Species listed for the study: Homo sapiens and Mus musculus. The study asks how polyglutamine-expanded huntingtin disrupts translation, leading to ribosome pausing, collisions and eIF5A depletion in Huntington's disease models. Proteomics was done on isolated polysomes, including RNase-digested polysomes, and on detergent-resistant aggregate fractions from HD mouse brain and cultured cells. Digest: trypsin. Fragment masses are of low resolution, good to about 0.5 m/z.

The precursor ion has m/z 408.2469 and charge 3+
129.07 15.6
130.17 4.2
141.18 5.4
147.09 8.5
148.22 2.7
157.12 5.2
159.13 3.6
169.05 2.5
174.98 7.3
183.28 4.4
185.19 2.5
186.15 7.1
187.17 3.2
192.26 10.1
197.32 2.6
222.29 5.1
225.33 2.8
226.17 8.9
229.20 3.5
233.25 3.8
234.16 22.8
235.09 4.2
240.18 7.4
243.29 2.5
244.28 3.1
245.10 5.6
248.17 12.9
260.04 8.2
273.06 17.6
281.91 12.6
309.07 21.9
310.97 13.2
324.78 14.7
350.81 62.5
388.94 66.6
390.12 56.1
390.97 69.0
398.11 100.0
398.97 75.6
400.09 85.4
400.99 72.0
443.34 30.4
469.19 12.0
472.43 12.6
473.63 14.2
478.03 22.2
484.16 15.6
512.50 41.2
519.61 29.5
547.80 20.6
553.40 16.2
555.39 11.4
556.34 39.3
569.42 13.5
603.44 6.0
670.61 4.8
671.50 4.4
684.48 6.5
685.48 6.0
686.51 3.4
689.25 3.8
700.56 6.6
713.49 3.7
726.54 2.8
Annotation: y1-H2O+ or b2++ at 129.07 | y1+ at 147.09 | a2+ at 229.20 | b2-NH3+ at 240.18 | b7++ at 390.97 | y7++ at 400.09 | y4+ at 443.34 | y9++ at 484.16 | y10++ at 519.61 | b5+ at 553.40 | y6+ at 670.61
Best match: K(cam)APAQKVPAQK [35%]; alternatively (cam)-KAPAQKVPAQK [20%]
Observed mass: 1221.719 Da